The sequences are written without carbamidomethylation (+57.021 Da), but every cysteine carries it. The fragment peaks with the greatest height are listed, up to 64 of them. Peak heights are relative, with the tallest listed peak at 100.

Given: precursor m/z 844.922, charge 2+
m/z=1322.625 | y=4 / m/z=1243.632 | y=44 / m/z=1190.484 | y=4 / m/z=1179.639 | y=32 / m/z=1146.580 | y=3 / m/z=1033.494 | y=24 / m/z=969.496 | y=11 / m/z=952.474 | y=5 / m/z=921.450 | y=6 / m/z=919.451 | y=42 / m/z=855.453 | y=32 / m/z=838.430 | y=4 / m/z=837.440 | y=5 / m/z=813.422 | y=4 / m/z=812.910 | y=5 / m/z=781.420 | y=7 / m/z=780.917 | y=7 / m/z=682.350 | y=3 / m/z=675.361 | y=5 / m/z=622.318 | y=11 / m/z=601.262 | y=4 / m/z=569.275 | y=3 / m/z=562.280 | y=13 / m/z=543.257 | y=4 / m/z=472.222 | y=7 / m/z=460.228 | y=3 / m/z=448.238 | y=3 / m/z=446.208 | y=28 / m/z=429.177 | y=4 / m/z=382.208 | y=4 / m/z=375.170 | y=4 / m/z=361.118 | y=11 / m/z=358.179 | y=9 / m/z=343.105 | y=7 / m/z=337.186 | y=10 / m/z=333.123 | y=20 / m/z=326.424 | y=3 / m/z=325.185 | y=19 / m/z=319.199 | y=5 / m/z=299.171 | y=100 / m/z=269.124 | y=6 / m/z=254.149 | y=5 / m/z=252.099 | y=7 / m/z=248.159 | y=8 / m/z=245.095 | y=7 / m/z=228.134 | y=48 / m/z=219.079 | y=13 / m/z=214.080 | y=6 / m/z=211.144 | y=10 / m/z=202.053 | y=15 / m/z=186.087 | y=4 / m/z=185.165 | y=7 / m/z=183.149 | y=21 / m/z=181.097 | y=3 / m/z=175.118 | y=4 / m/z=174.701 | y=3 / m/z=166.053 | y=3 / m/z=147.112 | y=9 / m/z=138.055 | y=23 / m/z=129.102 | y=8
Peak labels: 147.112 = y1+, 248.159 = y2+, 319.199 = y3+, 448.238 = y4+, 562.280 = y5+, 675.361 = y6+, 919.451 = y8+, 460.228 = y8++, 1033.494 = y9+, 1146.580 = y10+, 1243.632 = y11+, 622.318 = y11++, 228.134 = b2+, 446.208 = b4+, 543.257 = b5+, 129.102 = y1-H2O+, 855.453 = y8-CH4SO+, 969.496 = y9-CH4SO+, 1179.639 = y11-CH4SO+, 429.177 = b4-NH3+, 325.185 = internal-PLN, 333.123 = internal-NSM, 358.179 = internal-PM(ox)I, 375.170 = internal-M(ox)IN, 472.222 = internal-LNPM(ox), 569.275 = internal-PLNPM(ox), 601.262 = internal-PM(ox)INE
Top hit: INSMPLNPM(ox)INEATK
Confidence: 90%
Also possible: INSMPINPM(ox)INEATK (5%)
Leucine and isoleucine cannot be told apart here.
Molecular formula: C71H121N19O24S2
Monoisotopic mass: 1687.8273 Da
Bond coverage: 11 of 14
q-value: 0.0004
Precursor neutral mass: 1687.829 Da
Order not fixed by the main ion series: I1-N2, S3-M4, P8-M9

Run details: Peptides were generated by digestion with trypsin. Fragmentation: HCD; instrument: Q Exactive.